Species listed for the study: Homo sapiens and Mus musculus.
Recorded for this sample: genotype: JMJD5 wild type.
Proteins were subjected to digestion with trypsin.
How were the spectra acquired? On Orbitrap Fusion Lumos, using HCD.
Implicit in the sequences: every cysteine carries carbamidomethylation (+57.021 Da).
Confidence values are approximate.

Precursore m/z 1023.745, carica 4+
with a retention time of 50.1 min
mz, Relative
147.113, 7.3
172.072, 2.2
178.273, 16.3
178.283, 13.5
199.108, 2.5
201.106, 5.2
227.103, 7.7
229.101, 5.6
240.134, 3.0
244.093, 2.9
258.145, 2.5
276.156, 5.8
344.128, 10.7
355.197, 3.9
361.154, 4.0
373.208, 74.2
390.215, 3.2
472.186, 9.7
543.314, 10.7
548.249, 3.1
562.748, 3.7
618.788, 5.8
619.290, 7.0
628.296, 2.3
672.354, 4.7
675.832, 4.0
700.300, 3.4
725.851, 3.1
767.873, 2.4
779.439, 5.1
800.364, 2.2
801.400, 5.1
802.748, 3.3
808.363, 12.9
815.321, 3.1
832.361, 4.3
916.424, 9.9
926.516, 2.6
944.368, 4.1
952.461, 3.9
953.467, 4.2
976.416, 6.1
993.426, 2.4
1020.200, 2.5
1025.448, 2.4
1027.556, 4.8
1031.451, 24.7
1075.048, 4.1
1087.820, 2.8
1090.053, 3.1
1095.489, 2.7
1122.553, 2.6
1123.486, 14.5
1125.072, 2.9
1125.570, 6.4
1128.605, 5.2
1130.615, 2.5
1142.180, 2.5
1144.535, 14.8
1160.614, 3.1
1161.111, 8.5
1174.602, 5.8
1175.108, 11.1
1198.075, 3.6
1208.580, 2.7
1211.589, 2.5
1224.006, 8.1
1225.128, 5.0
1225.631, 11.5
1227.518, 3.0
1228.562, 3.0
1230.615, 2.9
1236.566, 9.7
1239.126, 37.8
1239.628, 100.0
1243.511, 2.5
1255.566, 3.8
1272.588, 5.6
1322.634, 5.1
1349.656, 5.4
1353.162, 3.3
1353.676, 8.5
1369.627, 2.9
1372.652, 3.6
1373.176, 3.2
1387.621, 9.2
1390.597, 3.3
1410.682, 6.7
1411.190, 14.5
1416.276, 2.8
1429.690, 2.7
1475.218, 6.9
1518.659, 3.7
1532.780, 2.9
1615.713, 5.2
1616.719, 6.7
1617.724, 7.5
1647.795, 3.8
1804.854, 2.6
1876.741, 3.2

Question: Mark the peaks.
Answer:
  147.113 y1
  276.156 y2
  373.208 y3
  543.314 y5
  672.354 y6
  801.400 y7
  916.424 y8
  1031.451 y9
  1144.535 y10
  1272.588 y11
  1387.621 y12
  1518.659 y13
  1615.713 y14
  808.363 y14 2+
  832.361 b7
  976.416 b9
  1123.486 b10
  1236.566 b11
  618.788 b11 2+
  1349.656 b12
  725.851 b13 2+
  1125.072 b20 2+
  1174.602 b21 2+
  1239.126 b22 2+
  1353.162 b24 2+
  1410.682 b25 2+
  258.145 y2-H2O
  355.197 y3-H2O
  1255.566 y11-NH3
  1230.615 b22-NH3 2+
  1095.489 a10
  199.108 int. EP-CO
  201.106 int. PM-CO
  227.103 int. EP
  229.101 int. PM
  244.093 int. DQ
  344.128 int. PMD
  472.186 int. PMDQ
  700.300 int. PMDQLD
  619.290 b11 2+ M+1
  1125.570 b20 2+ M+1
  1175.108 b21 2+ M+1
  1239.628 b22 2+ M+1
  1411.190 b25 2+ M+1
  1616.719 y14 M+1
  1617.724 y14 M+2

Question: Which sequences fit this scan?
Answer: ALDRCSEGSFLLTTFPRPVTVEPMDQLDDEEGLPEK
Estimated probability: 99%

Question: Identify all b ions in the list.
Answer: b7, b9, b10, b11, b12, b13, b20, b21, b22, b24 and b25.